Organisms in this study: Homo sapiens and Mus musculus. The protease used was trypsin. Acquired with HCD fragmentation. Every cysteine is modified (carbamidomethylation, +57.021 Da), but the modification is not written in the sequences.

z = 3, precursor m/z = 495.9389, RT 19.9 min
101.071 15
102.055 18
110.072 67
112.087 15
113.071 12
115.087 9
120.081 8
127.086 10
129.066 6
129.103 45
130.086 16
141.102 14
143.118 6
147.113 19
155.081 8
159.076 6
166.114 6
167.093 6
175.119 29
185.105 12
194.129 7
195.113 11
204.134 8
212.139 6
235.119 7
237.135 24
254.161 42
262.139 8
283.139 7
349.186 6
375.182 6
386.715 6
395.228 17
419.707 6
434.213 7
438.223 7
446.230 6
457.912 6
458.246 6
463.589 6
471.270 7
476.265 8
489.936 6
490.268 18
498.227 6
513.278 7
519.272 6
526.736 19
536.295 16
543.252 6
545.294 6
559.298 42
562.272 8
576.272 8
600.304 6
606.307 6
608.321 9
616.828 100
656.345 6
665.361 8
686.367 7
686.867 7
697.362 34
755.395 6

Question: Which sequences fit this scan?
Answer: PRPGQPRPSSGPPR
Conf.: almost certain
Close rivals: none close

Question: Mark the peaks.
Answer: 175.119 = y1+, 513.278 = y5+, 600.304 = y6+, 697.362 = y7+, 349.186 = y7++, 616.828 = y12++, 463.589 = y13+++, 254.161 = b2+, 536.295 = b5+, 395.228 = b7++, 559.298 = b11++, 656.345 = b13++, 608.321 = y12-NH3++, 686.367 = y13-NH3++, 237.135 = b2-NH3+, 519.272 = b5-NH3+, 386.715 = b7-NH3++, 489.936 = parent-H2O+++, 490.268 = parent-NH3+++, 127.086 = internal PG-CO, 155.081 = internal PG, 195.113 = internal PP, 283.139 = internal PGQ, 101.071 = immonium Q, 112.087 = immonium R-NH3, 686.867 = y13-NH3++ isotope